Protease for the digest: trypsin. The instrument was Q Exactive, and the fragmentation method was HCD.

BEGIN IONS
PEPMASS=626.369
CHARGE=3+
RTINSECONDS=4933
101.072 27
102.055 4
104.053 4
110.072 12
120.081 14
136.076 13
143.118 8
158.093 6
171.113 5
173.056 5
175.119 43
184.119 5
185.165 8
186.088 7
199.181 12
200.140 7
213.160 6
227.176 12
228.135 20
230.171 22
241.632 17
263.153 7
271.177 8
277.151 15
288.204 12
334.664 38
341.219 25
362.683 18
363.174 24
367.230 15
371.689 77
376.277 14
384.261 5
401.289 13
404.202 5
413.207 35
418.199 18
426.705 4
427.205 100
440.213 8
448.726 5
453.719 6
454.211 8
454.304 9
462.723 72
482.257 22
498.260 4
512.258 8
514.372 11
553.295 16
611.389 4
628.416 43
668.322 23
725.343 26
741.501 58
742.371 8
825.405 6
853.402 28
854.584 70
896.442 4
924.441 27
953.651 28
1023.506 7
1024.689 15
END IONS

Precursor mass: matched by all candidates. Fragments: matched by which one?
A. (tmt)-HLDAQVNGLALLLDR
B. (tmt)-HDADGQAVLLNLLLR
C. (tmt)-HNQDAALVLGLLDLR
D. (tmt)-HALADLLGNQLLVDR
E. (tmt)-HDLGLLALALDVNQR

Answer: B ((tmt)-HDADGQAVLLNLLLR).

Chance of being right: 0.99
Fragment assignments: y1 +R (175.119) | y2 +L (288.204) | y3 +L (401.289) | y4 +L (514.372) | y5 +N (628.416) | y6 +L (741.501) | y7 +L (854.584) | y8 +V (953.651) | y9 +A (1024.689) | b1 +(tmt)-H (367.230) | b1^2+ (184.119) | b2 +D (482.257) | b2^2+ (241.632) | b3 +A (553.295) | b3^2+ (277.151) | b4 +D (668.322) | b4^2+ (334.664) | b5 +G (725.343) | b5^2+ (363.174) | b6 +Q (853.402) | b6^2+ (427.205) | b7 +A (924.441) | b7^2+ (462.723) | b8 +V (1023.506) | b8^2+ (512.258) | y1-NH3 (158.093) | y2-NH3 (271.177) | y3-NH3 (384.261) | y5-NH3 (611.389) | b6-H2O^2+ (418.199) | b7-H2O^2+ (453.719) | b7-NH3^2+ (454.211) | a6 (825.405) | a7 (896.442) | int(AV-CO) (143.118) | int(AV) (171.113) | int(DG) (173.056) | int(VL-CO) (185.165) | int(GQ) (186.088) | int(LL-CO) (199.181) | int(LN-CO) (200.140) | int(VL) (213.160) | int(LL) (227.176) | int(LN) (228.135) | int(LLN) (341.219) | int(LLNL) (454.304) | immonium Q (101.072) | immonium H (110.072) | tag ion (230.171)